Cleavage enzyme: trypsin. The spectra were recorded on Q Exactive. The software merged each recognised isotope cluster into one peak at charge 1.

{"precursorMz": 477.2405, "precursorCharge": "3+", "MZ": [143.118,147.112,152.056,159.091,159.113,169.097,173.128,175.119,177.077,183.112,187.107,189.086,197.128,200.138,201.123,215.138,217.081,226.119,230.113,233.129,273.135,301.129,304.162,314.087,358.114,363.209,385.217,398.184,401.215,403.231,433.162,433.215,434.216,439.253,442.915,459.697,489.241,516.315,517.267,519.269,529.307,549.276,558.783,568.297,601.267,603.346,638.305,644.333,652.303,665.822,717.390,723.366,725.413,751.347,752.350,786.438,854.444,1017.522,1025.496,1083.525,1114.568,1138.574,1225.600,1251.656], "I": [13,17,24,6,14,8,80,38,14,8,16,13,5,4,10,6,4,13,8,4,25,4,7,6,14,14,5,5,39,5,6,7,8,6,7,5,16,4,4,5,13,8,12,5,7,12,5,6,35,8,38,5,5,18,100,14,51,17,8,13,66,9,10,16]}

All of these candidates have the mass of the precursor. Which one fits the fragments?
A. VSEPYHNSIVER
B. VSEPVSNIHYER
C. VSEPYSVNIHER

A: VSEPYHNSIVER. b and y ions matched to peaks: 11 for A, 6 for B and 7 for C.

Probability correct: 99%
Labelled peaks: 159.11: a2+; 169.10: b2-H2O+; 175.12: y1+; 187.11: b2+; 304.16: y2+; 385.22: y3-H2O+; 398.18: internal PYH; 403.23: y3+; 516.32: y4+; 549.28: y9-NH3++; 603.35: y5+; 665.82: y11++; 717.39: y6+; 854.44: y7+; 1017.52: y8+; 1114.57: y9+; 1225.60: y10-H2O+